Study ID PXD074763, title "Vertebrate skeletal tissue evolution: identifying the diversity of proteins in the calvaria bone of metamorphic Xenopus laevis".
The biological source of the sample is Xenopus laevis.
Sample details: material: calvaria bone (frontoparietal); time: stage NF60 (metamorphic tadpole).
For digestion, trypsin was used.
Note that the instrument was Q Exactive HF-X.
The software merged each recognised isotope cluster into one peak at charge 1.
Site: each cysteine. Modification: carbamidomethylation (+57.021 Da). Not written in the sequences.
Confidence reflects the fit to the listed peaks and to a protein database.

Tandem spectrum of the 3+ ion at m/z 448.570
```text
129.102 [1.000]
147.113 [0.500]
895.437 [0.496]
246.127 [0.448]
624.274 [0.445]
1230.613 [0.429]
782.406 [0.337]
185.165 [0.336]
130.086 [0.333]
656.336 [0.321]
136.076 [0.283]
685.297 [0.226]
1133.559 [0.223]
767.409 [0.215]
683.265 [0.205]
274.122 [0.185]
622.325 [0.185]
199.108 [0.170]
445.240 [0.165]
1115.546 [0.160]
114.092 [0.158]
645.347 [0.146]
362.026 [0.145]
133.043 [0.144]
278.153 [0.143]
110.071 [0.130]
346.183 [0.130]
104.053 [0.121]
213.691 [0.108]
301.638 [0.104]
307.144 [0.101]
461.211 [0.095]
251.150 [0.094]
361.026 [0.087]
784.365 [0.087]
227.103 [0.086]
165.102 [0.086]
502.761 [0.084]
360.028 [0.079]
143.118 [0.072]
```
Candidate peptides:
  LPEGYKPNPSNK: 99%
Mods: none
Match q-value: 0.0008
Source protein: Calcium-binding protein p26olf (s100a11.L, Q6I803)
Observed mass: 1342.688 Da
Annotation: 147.113 -> y1+ +K; 445.240 -> y4+ +PSN; 656.336 -> y6+ +PN; 502.761 -> y9++ +GYK; 1133.559 -> y10+ +E; 1230.613 -> y11+ +P; 129.102 -> y1-H2O+; 130.086 -> y1-NH3+; 1115.546 -> y10-H2O+; 767.409 -> b7-H2O+; 136.076 -> Y immonium